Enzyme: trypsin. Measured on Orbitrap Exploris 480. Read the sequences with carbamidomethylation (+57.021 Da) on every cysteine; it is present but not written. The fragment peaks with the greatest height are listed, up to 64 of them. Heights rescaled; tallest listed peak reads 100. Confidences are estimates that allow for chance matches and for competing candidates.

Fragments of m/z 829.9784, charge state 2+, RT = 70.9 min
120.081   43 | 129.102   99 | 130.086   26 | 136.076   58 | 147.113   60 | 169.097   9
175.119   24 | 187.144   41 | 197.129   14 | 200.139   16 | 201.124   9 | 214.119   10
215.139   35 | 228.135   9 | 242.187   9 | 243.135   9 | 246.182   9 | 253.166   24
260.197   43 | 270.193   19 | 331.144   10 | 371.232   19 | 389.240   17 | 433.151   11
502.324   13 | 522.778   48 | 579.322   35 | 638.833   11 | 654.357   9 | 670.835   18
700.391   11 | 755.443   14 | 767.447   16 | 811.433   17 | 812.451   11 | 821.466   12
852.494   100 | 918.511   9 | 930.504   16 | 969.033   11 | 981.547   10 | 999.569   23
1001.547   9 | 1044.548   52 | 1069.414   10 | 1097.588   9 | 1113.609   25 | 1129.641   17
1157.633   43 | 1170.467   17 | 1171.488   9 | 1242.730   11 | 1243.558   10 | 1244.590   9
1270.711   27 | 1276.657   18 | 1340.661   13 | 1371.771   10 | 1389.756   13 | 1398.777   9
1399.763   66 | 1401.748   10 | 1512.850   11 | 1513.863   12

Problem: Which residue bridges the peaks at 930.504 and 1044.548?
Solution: The distance between the peaks is 114.044, which fits the residue mass of asparagine (N), 114.043.

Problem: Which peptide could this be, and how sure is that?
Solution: LRPASQ[+0.9840]LYNIIEIK
Assignment confidence: 95%

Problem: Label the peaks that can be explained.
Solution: {"y_1-H2O": 129.102, "b_12": 1399.763, "y_1": 147.113, "imm Y": 136.076, "b_9": 1044.548, "b_9²⁺": 522.778, "y_2": 260.197, "b_10": 1157.633, "int. Q[+0.9840]L-CO": 215.139, "b_10²⁺": 579.322, "b_11": 1270.711, "y_1-NH3": 130.086, "b_2-NH3": 253.166, "y_3-H2O": 371.232, "b_2": 270.193, "a_10": 1129.641, "y_3": 389.240, "b_7": 767.447, "int. NI-CO": 200.139, "b_8": 930.504, "y_12": 1389.756, "y_4": 502.324, "b_13 isotope": 1513.863, "precursor-NH3²⁺": 821.466, "b_13": 1512.850, "a_11": 1242.730, "a_12": 1371.771, "int. Q[+0.9840]L": 243.135, "int. NI": 228.135, "int. PA": 169.097, "b_6": 654.357, "y_2-H2O": 242.187}

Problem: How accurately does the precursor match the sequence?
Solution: Referenced to the computed m/z of 829.9774, the error is +1.2 ppm.

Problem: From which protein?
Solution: Alpha-2-macroglobulin (LOC127362163, A0A8P4KEH9), residues 153 to 166; the same sequence is also encoded elsewhere (other genes: 1).